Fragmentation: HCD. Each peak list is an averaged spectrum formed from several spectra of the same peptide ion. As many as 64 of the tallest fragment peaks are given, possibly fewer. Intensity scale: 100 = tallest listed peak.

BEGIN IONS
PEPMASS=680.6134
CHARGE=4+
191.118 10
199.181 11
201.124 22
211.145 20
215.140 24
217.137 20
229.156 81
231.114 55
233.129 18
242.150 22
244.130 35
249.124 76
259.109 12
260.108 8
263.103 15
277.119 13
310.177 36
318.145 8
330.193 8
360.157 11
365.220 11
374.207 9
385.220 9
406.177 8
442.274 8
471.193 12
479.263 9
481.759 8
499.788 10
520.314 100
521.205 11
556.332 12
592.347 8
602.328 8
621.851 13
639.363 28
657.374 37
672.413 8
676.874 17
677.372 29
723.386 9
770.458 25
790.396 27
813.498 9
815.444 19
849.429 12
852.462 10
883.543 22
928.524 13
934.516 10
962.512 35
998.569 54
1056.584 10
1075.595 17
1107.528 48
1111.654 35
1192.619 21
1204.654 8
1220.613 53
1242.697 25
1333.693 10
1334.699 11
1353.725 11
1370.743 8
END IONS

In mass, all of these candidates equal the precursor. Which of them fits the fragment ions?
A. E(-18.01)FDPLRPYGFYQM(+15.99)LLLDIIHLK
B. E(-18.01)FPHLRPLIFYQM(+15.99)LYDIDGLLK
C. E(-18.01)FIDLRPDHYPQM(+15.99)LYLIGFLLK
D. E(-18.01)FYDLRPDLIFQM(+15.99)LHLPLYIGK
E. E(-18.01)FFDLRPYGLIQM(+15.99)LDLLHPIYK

E, peptide E(-18.01)FFDLRPYGLIQM(+15.99)LDLLHPIYK.

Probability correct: 0.99
Fragment annotation: [(310.18, "y2 +YK"), (520.31, "y4 +PI"), (657.37, "y5 +H"), (770.46, "y6 +L"), (883.54, "y7 +L"), (442.27, "y7^2"), (998.57, "y8 +D"), (499.79, "y8^2"), (1111.65, "y9 +L"), (556.33, "y9^2"), (259.11, "b2 +E(-18.01)F"), (406.18, "b3 +F"), (521.21, "b4 +D"), (790.40, "b6 +LR"), (1107.53, "b9 +PYG"), (1220.61, "b10 +L"), (1333.69, "b11 +I"), (231.11, "a2"), (1192.62, "a10"), (211.15, "internal PI"), (242.15, "internal IQ"), (263.10, "internal FD"), (318.15, "internal PYG"), (374.21, "internal PIY"), (385.22, "internal DLR"), (479.26, "internal DLLH"), (1334.70, "b11 M+1")]